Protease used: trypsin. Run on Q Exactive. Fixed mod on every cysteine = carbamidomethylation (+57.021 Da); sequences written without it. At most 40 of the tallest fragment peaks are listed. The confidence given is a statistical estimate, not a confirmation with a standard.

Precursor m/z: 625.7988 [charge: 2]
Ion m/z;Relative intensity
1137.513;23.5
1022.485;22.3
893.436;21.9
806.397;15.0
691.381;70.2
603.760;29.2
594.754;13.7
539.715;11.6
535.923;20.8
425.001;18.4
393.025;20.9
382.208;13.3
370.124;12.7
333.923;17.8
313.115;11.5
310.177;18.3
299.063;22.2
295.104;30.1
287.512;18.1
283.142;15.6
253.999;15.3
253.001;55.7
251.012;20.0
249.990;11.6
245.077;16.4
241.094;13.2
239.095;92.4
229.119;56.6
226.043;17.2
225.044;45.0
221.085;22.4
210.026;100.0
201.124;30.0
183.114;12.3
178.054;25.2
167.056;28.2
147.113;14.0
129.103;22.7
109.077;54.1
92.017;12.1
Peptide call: LDESDPNAVYK, 0.99
Molecular formula: C54H83N13O21
Mass error: +0.3 ppm
What each peak is:
mz,ion
691.381,y6
229.119,b2
201.124,a2
1137.513,y10
129.103,y1-H2O
1022.485,y9
893.436,y8
310.177,y2
283.142,internal PNA
806.397,y7
147.113,y1
382.208,internal PNAV